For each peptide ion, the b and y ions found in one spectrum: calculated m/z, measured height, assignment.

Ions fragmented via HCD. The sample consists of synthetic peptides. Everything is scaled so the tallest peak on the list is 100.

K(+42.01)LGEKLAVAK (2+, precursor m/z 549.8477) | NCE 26
147.113 | 50 "y1"
218.150 | 70 "y2"
284.197 | 50 "b2"
317.218 | 13 "y3"
341.218 | 11 "b3"
388.255 | 12 "y4"
391.742 | 6 "b7++"
408.253 | 11 "y8++"
441.276 | 7 "b8++"
464.795 | 14 "y9++"
470.261 | 13 "b4"
476.795 | 7 "b9++"
501.340 | 9 "y5"
598.356 | 16 "b5"
629.434 | 15 "y6"
711.440 | 9 "b6"
758.477 | 6 "y7"
782.477 | 18 "b7"
815.499 | 100 "y8"
881.545 | 36 "b8"
928.583 | 15 "y9"
952.583 | 28 "b9"

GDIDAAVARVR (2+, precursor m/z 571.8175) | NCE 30
173.056 | 2 "b2"
175.119 | 22 "y1"
274.187 | 6 "y2"
286.140 | 2 "b3"
336.219 | 2 "y6++"
371.738 | 83 "y7++"
401.167 | 4 "b4"
429.251 | 5 "y8++"
472.204 | 3 "b5"
485.793 | 100 "y9++"
501.326 | 5 "y4"
543.241 | 3 "b6"
543.307 | 2 "y10++"
600.394 | 2 "y5"
671.431 | 5 "y6"
742.468 | 3 "y7"
857.495 | 5 "y8"
869.448 | 4 "b9"
968.516 | 5 "b10"

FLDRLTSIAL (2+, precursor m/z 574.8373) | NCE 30
132.102 | 60 "y1"
203.139 | 84 "y2"
261.160 | 6 "b2"
373.713 | 3 "b6++"
417.229 | 11 "b7++"
473.771 | 3 "b8++"
532.288 | 4 "b4"
645.372 | 4 "b5"
746.420 | 12 "b6"
773.488 | 3 "y7"
833.452 | 79 "b7"
888.515 | 17 "y8"
946.536 | 100 "b8"
1017.573 | 58 "b9"

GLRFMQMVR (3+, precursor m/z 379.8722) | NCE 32
164.111 | 4 "b3++"
171.113 | 6 "b2"
175.119 | 79 "y1"
203.118 | 20 "y3++"
274.187 | 51 "y2"
303.165 | 2 "b5++"
327.214 | 58 "b3"
405.228 | 100 "y3"
474.282 | 29 "b4"
484.252 | 27 "y7++"
533.286 | 47 "y4"
540.794 | 2 "y8++"
605.323 | 23 "b5"
664.327 | 5 "y5"
733.381 | 10 "b6"
811.395 | 2 "y6"

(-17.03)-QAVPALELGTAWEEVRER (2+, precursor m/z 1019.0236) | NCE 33
175.119 | 59 "y1"
282.145 | 6 "b3"
304.162 | 14 "y2"
379.198 | 68 "b4"
450.235 | 92 "b5"
460.263 | 7 "y3"
559.331 | 34 "y4"
563.319 | 27 "b6"
588.294 | 7 "y9++"
616.805 | 19 "y10++"
673.347 | 74 "y11++"
688.374 | 23 "y5"
692.361 | 15 "b7"
737.868 | 9 "y12++"
794.410 | 10 "y13++"
805.445 | 4 "b8"
817.416 | 6 "y6"
878.455 | 100 "y15++"
927.989 | 11 "y16++"
1003.496 | 13 "y7"
1074.533 | 10 "y8"
1175.580 | 6 "y9"
1232.602 | 20 "y10"
1345.686 | 14 "y11"
1474.729 | 8 "y12"
1587.812 | 4 "y13"
1862.928 | 5 "b17"

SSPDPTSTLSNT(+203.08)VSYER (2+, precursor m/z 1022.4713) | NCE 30
175.071 | 26 "b2"
175.119 | 33 "y1"
304.162 | 25 "y2"
387.151 | 18 "b4"
467.225 | 29 "y3"
484.204 | 11 "b5"
554.257 | 100 "y4"
585.251 | 15 "b6"
653.325 | 37 "y5"
672.284 | 11 "b7"
773.331 | 9 "b8"
829.399 | 9 "y13++"
886.415 | 12 "b9"
935.439 | 9 "y15++"
957.452 | 14 "y6"
1071.495 | 26 "y7"
1158.527 | 89 "y8"
1271.611 | 47 "y9"
1372.659 | 36 "y10"
1459.691 | 35 "y11"
1560.739 | 13 "y12"
1657.792 | 39 "y13"
1772.818 | 4 "y14"